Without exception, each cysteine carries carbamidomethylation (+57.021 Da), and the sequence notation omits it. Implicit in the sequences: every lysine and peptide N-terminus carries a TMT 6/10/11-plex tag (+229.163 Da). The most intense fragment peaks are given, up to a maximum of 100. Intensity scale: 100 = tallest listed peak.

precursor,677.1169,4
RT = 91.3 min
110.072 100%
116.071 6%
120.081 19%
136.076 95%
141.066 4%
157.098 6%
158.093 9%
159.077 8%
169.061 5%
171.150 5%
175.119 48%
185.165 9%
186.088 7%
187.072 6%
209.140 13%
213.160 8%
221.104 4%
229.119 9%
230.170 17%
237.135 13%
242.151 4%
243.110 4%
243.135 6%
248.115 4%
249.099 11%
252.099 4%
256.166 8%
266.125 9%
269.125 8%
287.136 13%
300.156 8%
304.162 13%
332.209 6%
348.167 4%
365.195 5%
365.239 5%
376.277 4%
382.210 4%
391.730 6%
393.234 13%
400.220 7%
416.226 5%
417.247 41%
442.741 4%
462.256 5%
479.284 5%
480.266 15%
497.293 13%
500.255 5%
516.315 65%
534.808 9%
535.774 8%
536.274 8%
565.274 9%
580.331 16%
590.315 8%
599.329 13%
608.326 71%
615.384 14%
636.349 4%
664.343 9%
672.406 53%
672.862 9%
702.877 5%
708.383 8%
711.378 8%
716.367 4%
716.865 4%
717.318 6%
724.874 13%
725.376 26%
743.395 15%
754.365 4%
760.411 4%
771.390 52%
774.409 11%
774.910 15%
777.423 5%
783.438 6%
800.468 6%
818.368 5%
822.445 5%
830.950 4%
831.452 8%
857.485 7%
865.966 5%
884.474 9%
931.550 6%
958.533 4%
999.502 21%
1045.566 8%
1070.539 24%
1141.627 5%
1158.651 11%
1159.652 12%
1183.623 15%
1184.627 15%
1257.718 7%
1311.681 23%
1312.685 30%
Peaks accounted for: 175.119 -> y1 +R, 304.162 -> y2 +E, 417.247 -> y3 +L, 516.315 -> y4 +V, 615.384 -> y5 +V, 672.406 -> y6 +G, 800.468 -> y7 +Q, 857.485 -> y8 +G, 958.533 -> y9 +T, 1045.566 -> y10 +S, 1158.651 -> y11 +L, 1257.718 -> y12 +V, 393.234 -> b1 +Y, 480.266 -> b2 +S, 608.326 -> b3 +Q, 771.390 -> b4 +Y, 884.474 -> b5 +I, 999.502 -> b6 +D, 1070.539 -> b7 +A, 1183.623 -> b8 +L, 1311.681 -> b9 +Q, 724.874 -> b10^2 +H, 774.409 -> b11^2 +V, 830.950 -> b12^2 +L, 158.093 -> y1-NH3, 287.136 -> y2-NH3, 400.220 -> y3-NH3, 783.438 -> y7-NH3, 391.730 -> y7-H2O^2, 1141.627 -> y11-NH3, 462.256 -> b2-H2O, 590.315 -> b3-H2O, 754.365 -> b4-NH3, 716.367 -> b10-NH3^2, 822.445 -> b12-NH3^2, 365.239 -> a1, 580.331 -> a3, 743.395 -> a4, 672.862 -> precursor-NH3^4, 141.066 -> int. TG-H2O, 157.098 -> int. GV, 159.077 -> int. TG, 185.165 -> int. VL-CO, 186.088 -> int. GQ, 187.072 -> int. DA, 209.140 -> int. HV-CO, 213.160 -> int. VL, 229.119 -> int. ID, 237.135 -> int. HV, 242.151 -> int. LQ, 243.110 -> int. GQG, 243.135 -> int. LE, 256.166 -> int. GVV, 266.125 -> int. QH, 300.156 -> int. IDA, 365.195 -> int. QHV, 110.072 -> H immonium, 136.076 -> Y immonium, 230.170 -> cleaved tag, 716.865 -> b10-NH3^2 iso1, 774.910 -> b11^2 iso1, 1159.652 -> y11 iso1, 1184.627 -> b8 iso1, 1312.685 -> b9 iso1
Ranked matches:
  YSQYIDALQHVLSTGQGVVLER [confident, 99%]
Modified residues: only the fixed ones
Monoisotopic mass: 2704.4387 Da
Intensity explained: 80%
Bond coverage: 21 of 21
Protein match: NADH dehydrogenase [ubiquinone] 1 alpha subcomplex subunit 10, mitochondrial (ND-42, P91929)
Residues the ladder does not order: none

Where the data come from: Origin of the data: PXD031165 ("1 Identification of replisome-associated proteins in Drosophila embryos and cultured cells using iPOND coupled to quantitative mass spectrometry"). Species sampled: Drosophila melanogaster. Sample conditions: extract: iPOND streptavidin pull-down of EdU-labelled nascent chromatin; multiplexed conditions: EdU pulse and thymidine chase replicates. The proteins had been digested by trypsin. Tandem mass spectra were obtained by HCD.